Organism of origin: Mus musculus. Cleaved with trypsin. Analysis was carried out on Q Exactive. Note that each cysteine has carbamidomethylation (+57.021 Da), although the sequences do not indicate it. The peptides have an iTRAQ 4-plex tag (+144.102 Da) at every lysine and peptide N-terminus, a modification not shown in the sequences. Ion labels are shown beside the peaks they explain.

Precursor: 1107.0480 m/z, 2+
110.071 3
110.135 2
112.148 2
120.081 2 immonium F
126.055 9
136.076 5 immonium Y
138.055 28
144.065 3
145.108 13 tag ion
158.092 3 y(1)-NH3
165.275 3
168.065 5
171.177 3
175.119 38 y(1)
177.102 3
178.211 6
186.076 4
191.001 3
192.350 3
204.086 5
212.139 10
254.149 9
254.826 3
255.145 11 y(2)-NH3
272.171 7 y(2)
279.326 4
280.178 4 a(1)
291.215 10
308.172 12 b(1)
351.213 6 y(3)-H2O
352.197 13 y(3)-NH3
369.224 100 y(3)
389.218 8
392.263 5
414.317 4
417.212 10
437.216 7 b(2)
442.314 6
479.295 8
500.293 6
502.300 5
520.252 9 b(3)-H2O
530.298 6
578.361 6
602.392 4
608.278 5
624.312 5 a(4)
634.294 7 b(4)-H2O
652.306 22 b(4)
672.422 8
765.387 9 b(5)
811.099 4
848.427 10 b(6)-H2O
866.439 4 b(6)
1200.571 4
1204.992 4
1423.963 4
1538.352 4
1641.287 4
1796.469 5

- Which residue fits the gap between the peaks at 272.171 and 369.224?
  Spacing 97.053 -> proline (P), residue mass 97.053.

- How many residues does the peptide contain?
  18 amino acid residues.

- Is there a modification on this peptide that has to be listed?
  The answer is no.

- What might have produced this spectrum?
  YETNLTFVGCVGMLDPPR (prob. 99%)